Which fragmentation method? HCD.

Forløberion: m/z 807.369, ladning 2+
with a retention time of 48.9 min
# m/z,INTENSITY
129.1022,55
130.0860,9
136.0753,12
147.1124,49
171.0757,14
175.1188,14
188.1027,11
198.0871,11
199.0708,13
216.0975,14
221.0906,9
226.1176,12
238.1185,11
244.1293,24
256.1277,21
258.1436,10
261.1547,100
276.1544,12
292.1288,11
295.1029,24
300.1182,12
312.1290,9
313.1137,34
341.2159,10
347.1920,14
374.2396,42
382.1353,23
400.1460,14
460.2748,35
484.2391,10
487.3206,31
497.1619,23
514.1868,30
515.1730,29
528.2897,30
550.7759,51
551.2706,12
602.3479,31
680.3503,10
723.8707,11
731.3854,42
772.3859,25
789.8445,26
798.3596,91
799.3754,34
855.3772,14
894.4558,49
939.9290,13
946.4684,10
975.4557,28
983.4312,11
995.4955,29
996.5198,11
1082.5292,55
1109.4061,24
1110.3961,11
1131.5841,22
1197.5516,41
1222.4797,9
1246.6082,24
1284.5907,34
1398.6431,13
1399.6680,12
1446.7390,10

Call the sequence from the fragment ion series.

Precursor at m/z 807.369 and 2+, hence neutral mass 1612.723 Da.

For the y series, read from the C-terminus and start from water plus a proton (19.018):
y1 147.1124: +128.0946 = K
y2 261.1547: +114.0423 = N
y3 374.2396: +113.0849 = L/I
y4 487.3206: +113.0810 = L/I
y5 602.3479: +115.0273 = D
y6 731.3854: +129.0375 = E
y7 894.4558: +163.0704 = Y
y8 995.4955: +101.0397 = T
y9 1082.5292: +87.0337 = S
y10 1197.5516: +115.0224 = D
y11 1284.5907: +87.0391 = S
y12 1398.6431: +114.0524 = N
Taking the last y ion from MH+ leaves 215.09 = a gap, perhaps N + T, or Q + S

Combined: [gap 215.09]NSDSTYEDLLNK. These steps give only the mass of each gap. I and L are not distinguished.

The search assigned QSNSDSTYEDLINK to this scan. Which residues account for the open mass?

215.09 Da is QS, whose residues add up to 215.091.
Calculated mass 1612.722 Da; observed 1612.723 Da.

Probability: 99%
Peak assignments: y(1)+ at 147.11 | y(2)+ at 261.15 | y(3)+ at 374.24 | y(4)+ at 487.32 | y(5)+ at 602.35 | y(6)+ at 731.39 | y(7)+ at 894.46 | y(8)+ at 995.50 | y(9)+ at 1082.53 | y(10)+ at 1197.55 | y(11)+ at 1284.59 | y(12)+ at 1398.64 | b(2)+ at 216.10 | y(1)-H2O+ at 129.10 | y(1)-NH3+ at 130.09 | y(2)-NH3+ at 244.13 | b(2)-H2O+ at 198.09 | b(2)-NH3+ at 199.07 | b(3)-H2O+ at 312.13 | b(3)-NH3+ at 313.11 | b(4)-NH3+ at 400.15 | b(5)-H2O+ at 514.19 | b(5)-NH3+ at 515.17 | b(10)-H2O+ at 1109.41 | b(10)-NH3+ at 1110.40 | b(11)-H2O+ at 1222.48 | a(2)+ at 188.10 | precursor-H2O++ at 798.36 | internal LIN at 341.22 | imm(Y) at 136.08
Likely co-fragmented peptide: APSIDGKEELDLAEK, charge 2, m/z 807.91; its peaks: b(3)+ at 256.13 | y(2)+ at 276.15 | y(3)+ at 347.19 | y(4)+ at 460.27 | b(5)+ at 484.24 | y(8)+ at 946.47 | y(10)+ at 1131.58 | y(11)+ at 1246.61